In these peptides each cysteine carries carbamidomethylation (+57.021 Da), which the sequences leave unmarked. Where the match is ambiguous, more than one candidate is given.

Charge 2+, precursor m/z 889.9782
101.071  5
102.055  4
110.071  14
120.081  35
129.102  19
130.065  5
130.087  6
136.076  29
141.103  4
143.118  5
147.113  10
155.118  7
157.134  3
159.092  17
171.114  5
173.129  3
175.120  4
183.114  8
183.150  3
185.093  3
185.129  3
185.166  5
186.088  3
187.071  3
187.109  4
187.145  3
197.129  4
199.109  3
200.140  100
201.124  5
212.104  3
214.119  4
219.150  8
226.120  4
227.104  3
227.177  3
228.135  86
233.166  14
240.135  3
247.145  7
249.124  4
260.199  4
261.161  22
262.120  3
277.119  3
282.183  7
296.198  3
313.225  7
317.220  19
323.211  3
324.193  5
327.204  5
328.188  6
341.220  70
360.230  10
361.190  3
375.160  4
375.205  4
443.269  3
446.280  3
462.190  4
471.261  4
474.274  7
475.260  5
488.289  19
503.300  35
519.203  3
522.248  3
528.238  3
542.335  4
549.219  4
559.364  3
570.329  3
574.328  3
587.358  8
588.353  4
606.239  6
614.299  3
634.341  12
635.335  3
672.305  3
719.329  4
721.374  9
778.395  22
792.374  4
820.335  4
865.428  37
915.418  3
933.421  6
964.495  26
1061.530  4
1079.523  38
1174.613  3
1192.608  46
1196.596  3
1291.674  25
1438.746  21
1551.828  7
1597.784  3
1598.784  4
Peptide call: NILFVIDVSGSMWGIK
Estimated probability: 99%
Monoisotopic mass: 1777.9437 Da
Cleavages seen: 14 of 15
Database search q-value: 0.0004
Fragment ions: imm. F (120.081), y1-H2O (129.102), y1-NH3 (130.087), internal-GI-CO (143.118), y1 (147.113), imm. W (159.092), internal-GI (171.114), internal-VS (187.109), a2 (200.140), internal-FV-CO (219.150), internal-IL (227.177), b2 (228.135), internal-LF-CO (233.166), internal-FV (247.145), y2 (260.199), internal-LF (261.161), a3 (313.225), y3 (317.220), b3-H2O (323.211), b3-NH3 (324.193), internal-VID (328.188), b3 (341.220), internal-LFV (360.230), b4-NH3 (471.261), internal-FVID (475.260), b4 (488.289), y4 (503.300), a5 (559.364), b5-NH3 (570.329), b5 (587.358), y5 (634.341), y6 (721.374), y7 (778.395), y8 (865.428), y9 (964.495), y10 (1079.523), y11 (1192.608), y12 (1291.674), y13 (1438.746), y14 (1551.828)

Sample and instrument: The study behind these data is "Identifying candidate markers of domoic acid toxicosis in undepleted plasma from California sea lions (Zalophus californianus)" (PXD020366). The specimen is from Zalophus californianus. Experimental condition: material: plasma, undepleted. Digested with trypsin. The measurements were made on Orbitrap Fusion Lumos.